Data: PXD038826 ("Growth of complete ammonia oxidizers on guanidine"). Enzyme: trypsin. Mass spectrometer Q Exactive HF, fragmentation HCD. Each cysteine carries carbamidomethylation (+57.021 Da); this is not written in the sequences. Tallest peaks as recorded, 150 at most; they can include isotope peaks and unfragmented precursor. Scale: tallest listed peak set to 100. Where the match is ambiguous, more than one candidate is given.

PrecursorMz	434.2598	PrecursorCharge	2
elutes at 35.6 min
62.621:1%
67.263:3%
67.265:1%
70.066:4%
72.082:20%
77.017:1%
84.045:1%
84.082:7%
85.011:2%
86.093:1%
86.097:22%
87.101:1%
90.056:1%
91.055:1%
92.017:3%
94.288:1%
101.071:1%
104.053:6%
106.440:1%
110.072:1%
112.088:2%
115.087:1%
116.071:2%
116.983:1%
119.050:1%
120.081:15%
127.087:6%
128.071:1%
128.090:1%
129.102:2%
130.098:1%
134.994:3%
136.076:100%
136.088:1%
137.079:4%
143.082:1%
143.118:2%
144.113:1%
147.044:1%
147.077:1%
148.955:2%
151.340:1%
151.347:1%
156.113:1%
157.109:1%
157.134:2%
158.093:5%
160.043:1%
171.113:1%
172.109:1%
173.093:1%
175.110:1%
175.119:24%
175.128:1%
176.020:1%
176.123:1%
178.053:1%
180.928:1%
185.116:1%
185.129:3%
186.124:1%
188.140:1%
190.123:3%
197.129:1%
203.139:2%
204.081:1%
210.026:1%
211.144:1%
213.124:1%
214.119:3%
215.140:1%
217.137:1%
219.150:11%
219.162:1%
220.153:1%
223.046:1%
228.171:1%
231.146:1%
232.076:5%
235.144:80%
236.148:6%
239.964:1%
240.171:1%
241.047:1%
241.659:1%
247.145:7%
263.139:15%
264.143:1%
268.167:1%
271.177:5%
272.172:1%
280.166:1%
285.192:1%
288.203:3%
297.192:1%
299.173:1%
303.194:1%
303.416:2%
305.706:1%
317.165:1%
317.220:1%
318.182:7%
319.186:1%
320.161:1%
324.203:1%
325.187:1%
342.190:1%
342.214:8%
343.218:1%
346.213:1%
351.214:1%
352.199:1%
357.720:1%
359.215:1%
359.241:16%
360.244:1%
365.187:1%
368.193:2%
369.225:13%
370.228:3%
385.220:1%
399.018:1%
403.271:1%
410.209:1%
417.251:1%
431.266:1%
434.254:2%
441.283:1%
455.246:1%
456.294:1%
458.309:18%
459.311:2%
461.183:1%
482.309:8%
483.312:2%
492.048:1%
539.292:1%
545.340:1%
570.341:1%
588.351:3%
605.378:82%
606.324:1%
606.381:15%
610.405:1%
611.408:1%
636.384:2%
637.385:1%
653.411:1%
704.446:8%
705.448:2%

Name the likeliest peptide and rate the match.
YVFVALR [almost certain, 99%]

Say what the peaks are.
imm V 72.082, imm L/I 86.097, imm L/I M+1 87.101, imm R-17 112.088, imm F 120.081, imm Y 136.076, imm Y M+1 137.079, int. VA-28 143.118, y1-18 157.109, int. AL-28 157.134, y1-17 158.093, int. VA 171.113, y1 175.119, y1 M+1 176.123, int. AL 185.129, int. VF-28 219.150, int. VF-28 M+1 220.153, a2 235.144, a2 M+1 236.148, int. VF 247.145, b2 263.139, b2 M+1 264.143, y2-17 271.177, y2 288.203, y5^2 303.194, int. FVA 318.182, int. FVA M+1 319.186, y3-17 342.214, y3-17 M+1 343.218, int. VFV 346.213, y3 359.241, y3 M+1 360.244, b3 410.209, int. VFVA 417.251, int. FVAL 431.266, y4-17 441.283, y4 458.309, y4 M+1 459.311, y5-17 588.351, y5 605.378, y5 M+1 606.381, y6 704.446, y6 M+1 705.448

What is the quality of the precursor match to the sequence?
Taking 434.2580 as the calculated m/z, the error equals +4.2 ppm.